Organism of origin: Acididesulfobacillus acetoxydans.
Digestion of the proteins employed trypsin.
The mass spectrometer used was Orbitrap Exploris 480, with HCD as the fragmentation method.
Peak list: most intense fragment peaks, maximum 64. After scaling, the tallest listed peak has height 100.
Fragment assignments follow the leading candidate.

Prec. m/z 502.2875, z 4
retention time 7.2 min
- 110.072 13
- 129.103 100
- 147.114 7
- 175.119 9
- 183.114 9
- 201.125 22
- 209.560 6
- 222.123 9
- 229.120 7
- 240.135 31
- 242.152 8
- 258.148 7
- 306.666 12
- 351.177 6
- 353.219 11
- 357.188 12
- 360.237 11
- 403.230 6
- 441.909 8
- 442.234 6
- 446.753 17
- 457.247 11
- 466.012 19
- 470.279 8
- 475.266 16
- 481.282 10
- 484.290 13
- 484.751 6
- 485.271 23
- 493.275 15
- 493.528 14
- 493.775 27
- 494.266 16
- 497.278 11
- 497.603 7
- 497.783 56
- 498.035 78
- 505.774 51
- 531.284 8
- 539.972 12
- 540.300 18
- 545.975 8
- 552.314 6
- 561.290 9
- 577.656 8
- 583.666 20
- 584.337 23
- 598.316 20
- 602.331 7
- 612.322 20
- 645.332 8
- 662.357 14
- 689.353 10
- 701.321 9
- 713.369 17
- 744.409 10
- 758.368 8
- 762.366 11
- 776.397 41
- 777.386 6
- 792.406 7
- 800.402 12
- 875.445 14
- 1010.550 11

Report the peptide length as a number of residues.
Residue count: 18.

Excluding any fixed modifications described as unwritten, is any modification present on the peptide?
No reportable modification.

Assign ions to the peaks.
y1-H2O 129.10
parent-NH3++++ 498.04
parent-H2O++++ 497.78
y9++ 505.77
b2-H2O 240.14
internal-TV 201.13
y11++ 598.32
y16+++ 583.67
y5 612.32
y6 713.37
y4 475.27
y12++ 662.36
immonium H 110.07
y6++ 357.19
y5++ 306.67
y3 360.24
b3-H2O 353.22
y9 1010.55
y8++ 457.25
b4-H2O 481.28
y10-NH3++ 561.29
internal-TV-H2O 183.11
y15+++ 545.98
internal-LQ 242.15
y12+++ 441.91
b2 258.15
y1 147.11
b5-H2O 552.31

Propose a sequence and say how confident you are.
EKLQALKGQPTVTHDGRK
How sure: 0.99